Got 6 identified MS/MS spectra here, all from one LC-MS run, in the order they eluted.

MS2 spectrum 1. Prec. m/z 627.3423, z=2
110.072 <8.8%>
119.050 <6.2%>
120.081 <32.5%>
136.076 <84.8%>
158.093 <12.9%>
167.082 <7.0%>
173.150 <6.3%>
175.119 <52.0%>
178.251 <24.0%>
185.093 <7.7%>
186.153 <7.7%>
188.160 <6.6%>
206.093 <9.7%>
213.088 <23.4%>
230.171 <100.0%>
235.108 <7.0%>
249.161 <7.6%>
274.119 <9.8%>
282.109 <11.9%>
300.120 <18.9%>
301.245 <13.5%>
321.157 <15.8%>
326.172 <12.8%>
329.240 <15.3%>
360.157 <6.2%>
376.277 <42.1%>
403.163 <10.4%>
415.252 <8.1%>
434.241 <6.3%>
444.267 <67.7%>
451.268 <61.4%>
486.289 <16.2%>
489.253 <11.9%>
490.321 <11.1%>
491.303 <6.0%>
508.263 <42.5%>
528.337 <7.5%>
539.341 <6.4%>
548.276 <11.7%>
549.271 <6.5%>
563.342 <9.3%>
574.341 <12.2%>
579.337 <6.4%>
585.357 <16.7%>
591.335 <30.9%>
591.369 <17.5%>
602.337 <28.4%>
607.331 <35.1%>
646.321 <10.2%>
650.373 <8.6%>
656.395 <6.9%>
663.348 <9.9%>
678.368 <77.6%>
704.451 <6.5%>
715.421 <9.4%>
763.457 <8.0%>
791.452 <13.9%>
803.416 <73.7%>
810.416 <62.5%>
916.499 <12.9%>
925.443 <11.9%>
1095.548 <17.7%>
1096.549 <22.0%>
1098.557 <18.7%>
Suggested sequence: (+229.16)-VDFPDLYR
Conf.: 99%
Elemental formula: C56[13C]4H89N12[15N]O16; Mass error: +3.6 ppm; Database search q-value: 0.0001; Species: Desulfitobacterium hafniense; Neutral mass: 1252.670 Da
Assigned peaks:
- 230.171: tag ion
- 136.076: Imm-Y
- 803.416: b5
- 444.267: b2
- 810.416: y6
- 451.268: y3
- 175.119: y1
- 120.081: Imm-F
- 591.335: b3
- 213.088: internal-PD
- 321.157: y2-NH3
- 329.240: b1
- 301.245: a1
- 158.093: y1-NH3
- 916.499: b6
- 326.172: internal-PDL
- 925.443: y7
- 646.321: y5-NH3
- 663.348: y5
- 563.342: a3
- 185.093: internal-PD-CO
- 549.271: y4-NH3
- 434.241: y3-NH3
- 360.157: internal-DFP

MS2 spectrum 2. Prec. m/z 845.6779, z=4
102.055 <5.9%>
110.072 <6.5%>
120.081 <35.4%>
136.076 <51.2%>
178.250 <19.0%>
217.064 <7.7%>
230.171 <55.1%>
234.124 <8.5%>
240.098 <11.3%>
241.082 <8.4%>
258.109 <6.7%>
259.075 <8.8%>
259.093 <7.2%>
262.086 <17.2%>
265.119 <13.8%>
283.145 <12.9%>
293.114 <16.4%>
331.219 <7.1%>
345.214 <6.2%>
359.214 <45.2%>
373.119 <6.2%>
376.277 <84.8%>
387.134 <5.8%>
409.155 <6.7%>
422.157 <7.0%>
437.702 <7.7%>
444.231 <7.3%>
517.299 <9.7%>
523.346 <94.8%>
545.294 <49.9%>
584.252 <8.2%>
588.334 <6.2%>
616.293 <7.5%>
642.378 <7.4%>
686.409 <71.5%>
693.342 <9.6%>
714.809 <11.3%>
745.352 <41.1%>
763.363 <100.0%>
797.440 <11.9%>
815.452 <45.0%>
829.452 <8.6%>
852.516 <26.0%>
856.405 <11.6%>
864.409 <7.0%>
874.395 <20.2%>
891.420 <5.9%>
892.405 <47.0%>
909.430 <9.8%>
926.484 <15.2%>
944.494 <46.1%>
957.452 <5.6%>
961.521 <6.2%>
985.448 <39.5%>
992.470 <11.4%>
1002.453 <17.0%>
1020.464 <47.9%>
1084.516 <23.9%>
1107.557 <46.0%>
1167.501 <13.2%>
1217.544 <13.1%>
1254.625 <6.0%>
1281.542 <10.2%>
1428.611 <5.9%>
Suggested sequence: (+229.16)-ENYGYEVIAM(+15.99)AADLGQGEELEPLHEK(+229.16)
Conf.: 90%
Elemental formula: C143[13C]8H233N33[15N]2O50S; Mass error: +3.8 ppm; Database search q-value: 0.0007; Species: Desulfitobacterium hafniense; Neutral mass: 3378.682 Da
Assigned peaks:
- 376.277: y1
- 230.171: tag ion
- 136.076: Imm-Y
- 359.214: b1
- 985.448: b6
- 852.516: y5
- 1084.516: b7
- 856.405: b5
- 693.342: b4
- 642.378: y3
- 331.219: a1
- 258.109: internal-AAD
- 110.072: Imm-H
- 102.055: Imm-E
- 957.452: a6

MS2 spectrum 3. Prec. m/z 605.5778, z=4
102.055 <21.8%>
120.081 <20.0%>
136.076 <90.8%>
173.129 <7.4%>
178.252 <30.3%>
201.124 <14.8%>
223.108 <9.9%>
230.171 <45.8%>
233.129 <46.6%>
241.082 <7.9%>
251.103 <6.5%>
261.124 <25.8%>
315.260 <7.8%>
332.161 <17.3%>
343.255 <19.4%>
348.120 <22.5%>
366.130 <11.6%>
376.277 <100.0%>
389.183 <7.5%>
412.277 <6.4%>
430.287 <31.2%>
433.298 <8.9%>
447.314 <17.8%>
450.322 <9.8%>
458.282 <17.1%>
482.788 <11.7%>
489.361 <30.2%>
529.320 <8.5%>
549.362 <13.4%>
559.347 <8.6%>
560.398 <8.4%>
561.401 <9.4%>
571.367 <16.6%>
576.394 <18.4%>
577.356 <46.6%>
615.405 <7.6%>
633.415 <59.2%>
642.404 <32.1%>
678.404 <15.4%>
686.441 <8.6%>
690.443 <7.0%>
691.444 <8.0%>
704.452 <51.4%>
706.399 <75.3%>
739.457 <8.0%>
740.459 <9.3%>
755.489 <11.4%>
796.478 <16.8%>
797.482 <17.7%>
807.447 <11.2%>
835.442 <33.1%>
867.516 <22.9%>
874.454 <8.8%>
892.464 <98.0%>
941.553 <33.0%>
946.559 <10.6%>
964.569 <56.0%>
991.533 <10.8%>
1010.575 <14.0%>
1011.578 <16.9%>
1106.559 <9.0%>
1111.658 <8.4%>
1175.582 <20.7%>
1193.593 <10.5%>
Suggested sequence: (+229.16)-LSFEEGVDSYVPYAGSLK(+229.16)
Conf.: 99%
Elemental formula: C106[13C]8H173N21[15N]2O34; Mass error: +4.0 ppm; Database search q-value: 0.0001; Species: Desulfitobacterium hafniense; Neutral mass: 2418.282 Da
Assigned peaks:
- 376.277: y1
- 892.464: b6
- 136.076: Imm-Y
- 706.399: b4
- 633.415: y4
- 964.569: y7
- 704.452: y5
- 577.356: b3
- 233.129: internal-PY-CO
- 230.171: tag ion
- 835.442: b5
- 430.287: b2
- 489.361: y2
- 261.124: internal-PY
- 867.516: y6
- 348.120: internal-DSY-H2O
- 102.055: Imm-E
- 1175.582: b9-H2O
- 120.081: Imm-F
- 343.255: b1
- 576.394: y3
- 332.161: internal-PYA
- 678.404: a4
- 201.124: internal-SL
- 549.362: a3
- 482.788: y7 2+
- 366.130: internal-DSY
- 807.447: a5
- 991.533: b7
- 946.559: y7-H2O
- 1193.593: b9
- 223.108: internal-SY-CO
- 1106.559: b8
- 874.454: b6-H2O
- 686.441: y5-H2O
- 559.347: b3-H2O
- 315.260: a1
- 615.405: y4-H2O
- 389.183: internal-PYAG
- 173.129: internal-SL-CO
- 251.103: internal-SY
- 412.277: b2-H2O

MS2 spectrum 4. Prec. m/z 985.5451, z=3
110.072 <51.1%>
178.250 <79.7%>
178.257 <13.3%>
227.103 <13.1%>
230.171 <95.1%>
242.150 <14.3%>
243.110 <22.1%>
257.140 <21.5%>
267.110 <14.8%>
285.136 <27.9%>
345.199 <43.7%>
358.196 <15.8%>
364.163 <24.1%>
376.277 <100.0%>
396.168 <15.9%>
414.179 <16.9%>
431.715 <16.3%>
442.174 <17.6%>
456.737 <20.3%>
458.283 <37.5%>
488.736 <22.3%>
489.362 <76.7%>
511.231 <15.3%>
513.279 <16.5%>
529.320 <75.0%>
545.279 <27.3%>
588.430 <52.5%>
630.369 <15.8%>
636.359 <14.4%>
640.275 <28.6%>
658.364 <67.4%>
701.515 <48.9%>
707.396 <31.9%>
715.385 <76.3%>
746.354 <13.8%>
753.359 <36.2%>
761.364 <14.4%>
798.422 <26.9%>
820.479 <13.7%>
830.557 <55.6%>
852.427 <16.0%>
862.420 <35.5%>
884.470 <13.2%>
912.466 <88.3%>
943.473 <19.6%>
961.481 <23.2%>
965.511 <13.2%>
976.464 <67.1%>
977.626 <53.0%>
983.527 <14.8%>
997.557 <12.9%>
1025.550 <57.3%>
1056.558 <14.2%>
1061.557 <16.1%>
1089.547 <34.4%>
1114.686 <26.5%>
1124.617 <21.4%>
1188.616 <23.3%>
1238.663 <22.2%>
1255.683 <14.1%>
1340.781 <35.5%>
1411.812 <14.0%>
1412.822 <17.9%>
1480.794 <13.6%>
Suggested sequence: (+229.16)-DLAEGM(+15.99)NLVNQIAPEHFELVIK(+229.16)
Conf.: 99%
Elemental formula: C127[13C]8H218N30[15N]2O39S; Mass error: +4.9 ppm; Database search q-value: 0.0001; Species: Desulfitobacterium hafniense; Neutral mass: 2953.613 Da
Assigned peaks:
- 376.277: y1
- 230.171: tag ion
- 912.466: b7-CH4SO
- 489.362: y2
- 715.385: b5
- 529.320: b3
- 658.364: b4
- 976.464: b7
- 1025.550: b8-CH4SO
- 830.557: y5
- 977.626: y6
- 588.430: y3
- 110.072: Imm-H
- 701.515: y4
- 345.199: b1
- 458.283: b2
- 753.359: internal-PEHFEL
- 1340.781: y9
- 862.420: b6
- 1089.547: b8
- 640.275: internal-PEHFE
- 285.136: internal-HF
- 798.422: b6-CH4SO
- 1114.686: y7
- 364.163: internal-PEH
- 1188.616: b9
- 1238.663: b10-CH4SO
- 243.110: internal-NQ
- 257.140: internal-HF-CO
- 1124.617: b9-CH4SO
- 1412.822: y10 isotope
- 414.179: internal-EHF
- 1061.557: a8
- 396.168: internal-EHF-H2O
- 630.369: a4
- 511.231: internal-PEHF
- 267.110: internal-EH
- 242.150: internal-QI
- 1411.812: y10
- 227.103: internal-PE

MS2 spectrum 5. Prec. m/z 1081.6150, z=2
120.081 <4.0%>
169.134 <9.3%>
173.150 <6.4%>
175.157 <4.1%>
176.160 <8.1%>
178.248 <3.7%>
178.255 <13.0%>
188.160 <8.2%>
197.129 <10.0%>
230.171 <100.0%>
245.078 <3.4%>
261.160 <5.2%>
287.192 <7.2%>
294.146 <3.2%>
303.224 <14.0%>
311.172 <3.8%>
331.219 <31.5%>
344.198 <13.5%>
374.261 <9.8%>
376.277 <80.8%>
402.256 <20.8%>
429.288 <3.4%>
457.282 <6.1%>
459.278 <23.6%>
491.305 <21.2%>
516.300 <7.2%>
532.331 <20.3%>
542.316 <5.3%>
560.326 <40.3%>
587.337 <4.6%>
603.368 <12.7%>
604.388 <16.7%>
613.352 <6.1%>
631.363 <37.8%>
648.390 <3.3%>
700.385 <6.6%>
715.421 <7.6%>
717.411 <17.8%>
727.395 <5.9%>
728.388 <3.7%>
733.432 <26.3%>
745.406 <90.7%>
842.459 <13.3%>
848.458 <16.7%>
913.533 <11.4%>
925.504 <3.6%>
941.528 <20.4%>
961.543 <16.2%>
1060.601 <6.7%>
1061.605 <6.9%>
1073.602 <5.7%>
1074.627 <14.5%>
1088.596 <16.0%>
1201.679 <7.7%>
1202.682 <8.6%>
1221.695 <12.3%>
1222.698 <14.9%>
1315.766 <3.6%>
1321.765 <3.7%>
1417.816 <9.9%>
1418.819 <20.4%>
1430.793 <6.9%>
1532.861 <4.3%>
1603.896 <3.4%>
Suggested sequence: (+229.16)-TAGTANPVFLLDEIDK(+229.16)
Conf.: 99%
Elemental formula: C92[13C]8H162N20[15N]2O30; Mass error: +5.5 ppm; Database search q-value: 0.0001; Species: Desulfitobacterium hafniense; Neutral mass: 2161.215 Da
Assigned peaks:
- 230.171: tag ion
- 745.406: b6
- 376.277: y1
- 560.326: b4
- 631.363: b5
- 331.219: b1
- 733.432: y4
- 459.278: b3
- 491.305: y2
- 402.256: b2
- 941.528: b8
- 532.331: a4
- 717.411: a6
- 848.458: y5
- 604.388: y3
- 961.543: y6
- 1088.596: b9
- 1222.698: y8 isotope
- 1074.627: y7
- 303.224: a1
- 344.198: internal-PVF
- 842.459: b7
- 603.368: a5
- 1221.695: y8
- 913.533: a8
- 197.129: internal-PV
- 1417.816: y10
- 374.261: a2
- 169.134: internal-PV-CO
- 1202.682: b10 isotope
- 1201.679: b10
- 715.421: y4-H2O
- 1061.605: a9 isotope
- 1060.601: a9
- 613.352: b5-H2O
- 457.282: internal-PVFL
- 727.395: b6-H2O
- 542.316: b4-H2O
- 261.160: internal-FL
- 120.081: Imm-F
- 311.172: internal-NPV
- 245.078: internal-DE

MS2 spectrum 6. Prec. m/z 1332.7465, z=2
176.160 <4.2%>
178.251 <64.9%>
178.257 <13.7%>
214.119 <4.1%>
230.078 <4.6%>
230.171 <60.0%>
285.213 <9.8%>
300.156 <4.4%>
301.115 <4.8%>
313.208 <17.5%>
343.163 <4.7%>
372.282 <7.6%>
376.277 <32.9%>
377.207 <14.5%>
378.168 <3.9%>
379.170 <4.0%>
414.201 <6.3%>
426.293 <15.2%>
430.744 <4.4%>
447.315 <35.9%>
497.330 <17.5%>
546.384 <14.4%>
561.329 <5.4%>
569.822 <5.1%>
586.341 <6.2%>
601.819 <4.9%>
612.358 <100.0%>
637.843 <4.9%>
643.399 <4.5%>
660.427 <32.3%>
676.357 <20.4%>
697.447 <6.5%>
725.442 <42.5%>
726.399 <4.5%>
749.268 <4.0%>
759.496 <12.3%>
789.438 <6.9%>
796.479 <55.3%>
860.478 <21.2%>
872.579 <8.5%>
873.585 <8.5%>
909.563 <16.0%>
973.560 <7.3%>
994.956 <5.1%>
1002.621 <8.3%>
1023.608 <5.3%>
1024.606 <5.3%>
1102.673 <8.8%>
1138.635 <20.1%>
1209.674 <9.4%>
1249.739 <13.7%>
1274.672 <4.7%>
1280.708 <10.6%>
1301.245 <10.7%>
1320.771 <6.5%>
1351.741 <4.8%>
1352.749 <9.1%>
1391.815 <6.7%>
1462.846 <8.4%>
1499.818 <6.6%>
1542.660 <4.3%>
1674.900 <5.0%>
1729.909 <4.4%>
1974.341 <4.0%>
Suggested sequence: (+229.16)-M(+15.99)LADLAINDAAAFTELVNVAK(+229.16)
Conf.: 99%
Elemental formula: C113[13C]8H200N26[15N]2O36S; Mass error: +6.6 ppm; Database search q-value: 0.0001; Species: Desulfitobacterium hafniense; Neutral mass: 2663.478 Da
Assigned peaks:
- 612.358: b4-CH4SO
- 230.171: tag ion
- 796.479: b6-CH4SO
- 725.442: b5-CH4SO
- 447.315: y2
- 376.277: y1
- 660.427: y4
- 860.478: b6
- 676.357: b4
- 1138.635: b9-CH4SO
- 497.330: b3-CH4SO
- 909.563: b7-CH4SO
- 426.293: b2-CH4SO
- 377.207: b1
- 546.384: y3
- 1249.739: y9
- 759.496: y5
- 1280.708: b11-CH4SO
- 1209.674: b10-CH4SO
- 1102.673: y8
- 873.585: y6 isotope
- 872.579: y6
- 1462.846: y12
- 973.560: b7
- 789.438: b5
- 1391.815: y11
- 1320.771: y10
- 414.201: internal-AIND
- 561.329: b3
- 1024.606: b8-CH4SO isotope
- 1023.608: b8-CH4SO
- 1674.900: y14-NH3
- 1351.741: b12-CH4SO
- 301.115: internal-NDA
- 343.163: internal-IND
- 643.399: y4-NH3
- 300.156: internal-LAD
- 214.119: internal-AAA
- 378.168: internal-FTE

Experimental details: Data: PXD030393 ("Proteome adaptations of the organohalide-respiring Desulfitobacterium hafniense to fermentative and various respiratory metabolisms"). Sample organism: Desulfitobacterium hafniense DCB-2. The sample: strain: DCB-2; material: cells; extract: OFF-Gel peptide fraction; fraction: 01. The protein sample was treated with trypsin for digestion. Spectra were acquired by HCD fragmentation; the instrument was Orbitrap Fusion Lumos.